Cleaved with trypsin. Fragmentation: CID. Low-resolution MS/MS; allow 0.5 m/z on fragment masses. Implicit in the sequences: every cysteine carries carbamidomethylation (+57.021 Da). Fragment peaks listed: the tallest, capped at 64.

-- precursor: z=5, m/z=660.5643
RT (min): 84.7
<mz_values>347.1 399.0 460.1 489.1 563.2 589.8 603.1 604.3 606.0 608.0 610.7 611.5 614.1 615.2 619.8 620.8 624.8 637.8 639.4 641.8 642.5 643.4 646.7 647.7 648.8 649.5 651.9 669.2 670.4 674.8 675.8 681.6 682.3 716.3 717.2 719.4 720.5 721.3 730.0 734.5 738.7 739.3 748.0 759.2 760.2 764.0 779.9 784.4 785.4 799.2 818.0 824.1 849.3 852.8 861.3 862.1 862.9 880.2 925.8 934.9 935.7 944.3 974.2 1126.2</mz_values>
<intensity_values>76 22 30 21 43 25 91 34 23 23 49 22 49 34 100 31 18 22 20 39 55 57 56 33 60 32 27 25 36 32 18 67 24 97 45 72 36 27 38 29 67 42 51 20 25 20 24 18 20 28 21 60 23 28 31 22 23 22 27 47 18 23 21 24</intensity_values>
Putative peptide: ELAAKPDVDGFLVGGASLKPEFIDIINAATVK
Confidence: 0.90
Calculated mass: 3297.7860 Da; Precursor mass error: -0.3 ppm; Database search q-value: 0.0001; Neutral mass: 3297.785 Da
Peak labels:
347.1	y3
489.1	y5
603.1	y6
716.3	y7
944.3	y9
880.2	y16^2
610.7	y17^3
648.8	y19^3
719.4	y21^3
934.9	b19^2
925.8	b19-H2O^2
779.9	y14^2 or b23-H2O^3
824.1	b24^3 or b8
604.3	y6 M+1
717.2	y7 M+1